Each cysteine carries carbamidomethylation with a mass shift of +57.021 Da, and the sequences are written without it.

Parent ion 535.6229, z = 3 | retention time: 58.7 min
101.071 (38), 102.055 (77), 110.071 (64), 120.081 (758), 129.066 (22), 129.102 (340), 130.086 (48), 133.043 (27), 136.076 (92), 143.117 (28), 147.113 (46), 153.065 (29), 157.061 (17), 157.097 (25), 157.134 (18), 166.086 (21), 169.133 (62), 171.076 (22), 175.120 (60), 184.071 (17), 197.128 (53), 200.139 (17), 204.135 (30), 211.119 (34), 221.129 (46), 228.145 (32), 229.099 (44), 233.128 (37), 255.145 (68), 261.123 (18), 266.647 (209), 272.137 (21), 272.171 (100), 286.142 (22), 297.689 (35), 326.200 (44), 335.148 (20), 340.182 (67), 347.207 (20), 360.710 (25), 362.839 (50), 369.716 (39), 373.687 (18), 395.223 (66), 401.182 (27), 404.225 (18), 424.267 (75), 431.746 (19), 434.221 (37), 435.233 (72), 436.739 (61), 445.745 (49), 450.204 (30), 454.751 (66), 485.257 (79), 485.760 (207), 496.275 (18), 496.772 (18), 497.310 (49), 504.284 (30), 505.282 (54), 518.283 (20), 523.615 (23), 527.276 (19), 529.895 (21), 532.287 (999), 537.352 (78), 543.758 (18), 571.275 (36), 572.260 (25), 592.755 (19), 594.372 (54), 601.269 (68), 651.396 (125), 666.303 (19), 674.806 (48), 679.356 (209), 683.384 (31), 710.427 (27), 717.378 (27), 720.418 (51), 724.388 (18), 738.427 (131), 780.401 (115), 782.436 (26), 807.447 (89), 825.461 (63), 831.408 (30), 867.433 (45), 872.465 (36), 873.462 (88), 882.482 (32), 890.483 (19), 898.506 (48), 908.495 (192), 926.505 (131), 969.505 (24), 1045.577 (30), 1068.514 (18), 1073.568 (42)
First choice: ARPVLGGSSTFPYPR
Assignment confidence: firm
Formula: C73H113N21O20
Monoisotopic mass: 1603.8471 Da
Error: -0.1 ppm
Backbone bonds with an ion: 12 of 14
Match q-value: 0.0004
Precursor neutral mass: 1603.847 Da
Cleavage: one end was not made by the enzyme
Annotation: 120.081 immonium F; 136.076 immonium Y; 169.133 int(PV-CO); 175.120 y1+; 197.128 int(PV); 211.119 b2-NH3+; 228.145 b2+; 233.128 int(PY-CO); 255.145 y2-NH3+; 261.123 int(PY); 266.647 y4++; 272.171 y2+; 297.689 b6++; 326.200 b7++; 340.182 y5++; 360.710 b8-H2O++; 369.716 b8++; 404.225 b9-H2O++; 424.267 b4+; 434.221 y7++; 435.233 y3+; 454.751 b10-H2O++; 532.287 y4+; 537.352 b5+; 594.372 b6+; 651.396 b7+; 679.356 y5+; 710.427 a8+; 720.418 b8-H2O+; 738.427 b8+; 780.401 y6+; 807.447 b9-H2O+; 825.461 b9+; 867.433 y7+; 898.506 a10+; 908.495 b10-H2O+; 926.505 b10+; 1045.577 a11+; 1068.514 y10+; 1073.568 b11+

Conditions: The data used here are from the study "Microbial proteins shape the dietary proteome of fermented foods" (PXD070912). Metaproteomic survey of 17 fermented foods, each analysed in triplicate, to measure how much microbial protein contributes to the food proteome. This subset holds three tempeh runs. Sample details: material: tempeh; extract: SDS lysate, S-Trap tryptic peptides. The proteins underwent trypsin digestion. Spectra were recorded on Orbitrap Exploris 480 using HCD fragmentation.